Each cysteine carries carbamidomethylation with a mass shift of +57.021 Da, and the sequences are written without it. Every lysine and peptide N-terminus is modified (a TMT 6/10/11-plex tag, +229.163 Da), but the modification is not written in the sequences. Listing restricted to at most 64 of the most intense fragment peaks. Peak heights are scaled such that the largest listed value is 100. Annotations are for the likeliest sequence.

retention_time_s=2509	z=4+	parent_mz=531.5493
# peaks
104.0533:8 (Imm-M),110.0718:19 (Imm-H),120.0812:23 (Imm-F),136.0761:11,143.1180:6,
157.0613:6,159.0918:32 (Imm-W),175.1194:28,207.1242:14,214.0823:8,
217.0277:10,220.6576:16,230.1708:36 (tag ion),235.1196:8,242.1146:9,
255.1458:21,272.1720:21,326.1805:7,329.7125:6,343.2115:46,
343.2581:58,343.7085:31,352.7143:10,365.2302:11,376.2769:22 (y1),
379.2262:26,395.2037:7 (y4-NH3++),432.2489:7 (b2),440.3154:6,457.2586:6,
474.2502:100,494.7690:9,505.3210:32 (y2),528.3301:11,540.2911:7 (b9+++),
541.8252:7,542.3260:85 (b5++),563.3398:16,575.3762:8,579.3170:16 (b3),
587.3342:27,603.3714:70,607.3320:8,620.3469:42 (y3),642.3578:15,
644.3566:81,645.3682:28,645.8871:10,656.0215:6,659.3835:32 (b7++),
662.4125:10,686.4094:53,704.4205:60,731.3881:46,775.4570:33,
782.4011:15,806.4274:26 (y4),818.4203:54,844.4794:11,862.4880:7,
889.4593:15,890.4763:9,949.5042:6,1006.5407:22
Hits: {"AMFFKPHWDEK": "99%"}
Precursor mass error: +1.8 ppm
Explained intensity: 26%
Species: Rattus norvegicus
Precursor neutral mass: 2122.168 Da
Residues whose order the peaks leave open: A1-M2, F4-K5, P6-H7

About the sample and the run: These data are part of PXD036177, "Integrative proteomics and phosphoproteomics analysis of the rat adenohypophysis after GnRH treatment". The sample was taken from Rattus norvegicus. Sample conditions: material: adenohypophysis; multiplexed conditions: negative control and GnRH (gonadorelin) treated. The proteins were cleaved with trypsin. Fragmentation: HCD; instrument: Q Exactive HF.